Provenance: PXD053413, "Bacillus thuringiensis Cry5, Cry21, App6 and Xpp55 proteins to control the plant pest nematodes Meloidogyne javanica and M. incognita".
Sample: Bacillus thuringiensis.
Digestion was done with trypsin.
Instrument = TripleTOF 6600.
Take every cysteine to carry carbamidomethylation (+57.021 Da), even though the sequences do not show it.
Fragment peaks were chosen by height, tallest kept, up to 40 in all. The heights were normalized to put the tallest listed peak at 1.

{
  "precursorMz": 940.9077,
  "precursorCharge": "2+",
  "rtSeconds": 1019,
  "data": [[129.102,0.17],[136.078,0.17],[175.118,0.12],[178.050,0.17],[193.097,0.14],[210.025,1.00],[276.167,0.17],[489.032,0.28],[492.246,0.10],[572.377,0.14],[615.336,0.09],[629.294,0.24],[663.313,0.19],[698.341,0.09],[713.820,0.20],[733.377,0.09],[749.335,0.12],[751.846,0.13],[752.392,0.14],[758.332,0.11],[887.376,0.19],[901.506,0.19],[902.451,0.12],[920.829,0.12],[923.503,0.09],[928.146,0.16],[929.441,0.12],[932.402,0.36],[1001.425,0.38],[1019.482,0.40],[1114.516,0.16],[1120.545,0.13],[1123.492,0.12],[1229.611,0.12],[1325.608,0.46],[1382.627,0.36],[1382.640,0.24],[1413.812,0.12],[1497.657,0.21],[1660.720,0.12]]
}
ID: GYYDGPNLNEEHSETR
Probability correct: 0.99
Close rivals: none in contention
Calculated mass: 1879.7973 Da | Precursor error: +1.9 ppm | Matched intensity: 45% | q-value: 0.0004 | Order not fixed by the main ion series: G1-Y2, P6-N7, S13-E14
Peaks accounted for: immonium Y 136.078, y1 175.118, a2 193.097, y2 276.167, y4 492.246, y5 629.294, y11(2+) 663.313, y13(2+) 749.335, y6 758.332, y7 887.376, precursor-NH3(2+) 932.402, y8 1001.425, y9 1114.516, y11 1325.608, y12 1382.627, y13 1497.657, y14 1660.720